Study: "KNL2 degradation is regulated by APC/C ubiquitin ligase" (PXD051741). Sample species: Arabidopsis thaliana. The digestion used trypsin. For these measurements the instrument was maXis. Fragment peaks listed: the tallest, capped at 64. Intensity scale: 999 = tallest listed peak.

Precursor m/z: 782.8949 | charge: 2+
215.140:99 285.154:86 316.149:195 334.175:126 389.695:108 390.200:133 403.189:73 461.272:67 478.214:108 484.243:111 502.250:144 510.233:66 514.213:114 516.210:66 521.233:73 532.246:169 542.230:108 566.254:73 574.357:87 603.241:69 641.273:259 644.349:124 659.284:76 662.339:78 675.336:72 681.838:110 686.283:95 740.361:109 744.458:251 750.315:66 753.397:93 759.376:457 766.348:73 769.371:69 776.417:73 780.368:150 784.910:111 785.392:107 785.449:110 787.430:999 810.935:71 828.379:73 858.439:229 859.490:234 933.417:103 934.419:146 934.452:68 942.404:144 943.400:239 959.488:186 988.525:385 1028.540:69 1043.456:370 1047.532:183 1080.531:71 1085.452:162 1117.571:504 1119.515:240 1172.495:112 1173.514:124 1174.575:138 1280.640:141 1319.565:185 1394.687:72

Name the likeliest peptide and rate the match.
GINYEEDGLLQSVK
Probability: 99%

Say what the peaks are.
  285.154 b3
  461.272 y4
  574.357 y5
  744.458 y7
  859.490 y8
  988.525 y9
  1117.571 y10
  1280.640 y11
  1394.687 y12
Likely interfering peptide: ELFETDSVYDSEK (2+), giving b3 390.200, y4 478.214, y5 641.273, y8 942.404, y9 1043.456, y10 1172.495, y11 1319.565